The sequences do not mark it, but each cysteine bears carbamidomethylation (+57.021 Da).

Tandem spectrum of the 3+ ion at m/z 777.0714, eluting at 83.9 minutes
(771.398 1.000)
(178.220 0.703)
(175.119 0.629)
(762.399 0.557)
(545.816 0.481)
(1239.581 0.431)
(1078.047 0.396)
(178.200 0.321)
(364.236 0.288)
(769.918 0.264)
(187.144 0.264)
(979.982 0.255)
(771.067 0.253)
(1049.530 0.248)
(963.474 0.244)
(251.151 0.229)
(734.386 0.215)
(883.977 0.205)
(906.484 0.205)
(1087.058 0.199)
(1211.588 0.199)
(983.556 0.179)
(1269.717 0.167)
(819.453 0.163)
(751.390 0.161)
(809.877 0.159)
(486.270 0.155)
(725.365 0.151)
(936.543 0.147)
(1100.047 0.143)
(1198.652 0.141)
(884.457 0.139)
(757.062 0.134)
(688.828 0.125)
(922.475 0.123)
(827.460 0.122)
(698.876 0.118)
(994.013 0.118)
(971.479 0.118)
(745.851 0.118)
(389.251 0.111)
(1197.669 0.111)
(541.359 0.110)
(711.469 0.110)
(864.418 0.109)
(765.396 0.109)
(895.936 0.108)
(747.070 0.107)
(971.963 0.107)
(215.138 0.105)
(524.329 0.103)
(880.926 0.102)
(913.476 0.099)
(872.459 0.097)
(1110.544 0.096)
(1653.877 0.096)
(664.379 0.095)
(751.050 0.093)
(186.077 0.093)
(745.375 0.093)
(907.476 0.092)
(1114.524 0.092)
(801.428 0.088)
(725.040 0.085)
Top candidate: TIRDAFCVFEHNQGLPLRR (high)
Mods: only the fixed ones
Elemental formula: C102H161N33O28S
Precursor error: +0.6 ppm
Share of listed intensity explained: 48%
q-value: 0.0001
Precursor neutral mass: 2328.192 Da
Labelled peaks:
175.12	y(1)
187.14	a(2)
215.14	b(2)
486.27	b(4)
524.33	y(4)-NH3
541.36	y(4)
545.82	y(9) 2+
688.83	b(11) 2+
711.47	y(6)
745.85	b(12) 2+
771.07	parent-H2O 3+
771.40	parent-NH3 3+
809.88	b(13) 2+
864.42	b(7)
913.48	y(15)-H2O 2+
922.48	y(15) 2+
936.54	y(8)-NH3
963.47	b(8)
971.48	y(16)-NH3 2+
979.98	y(16) 2+
1049.53	y(17)-NH3 2+
1078.05	b(18) 2+
1110.54	b(9)
1211.59	a(10)
1239.58	b(10)

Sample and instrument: The origin of the sample is Macaca mulatta. Cleavage enzyme: trypsin. MS instrument: Orbitrap Fusion Lumos | fragmentation: HCD.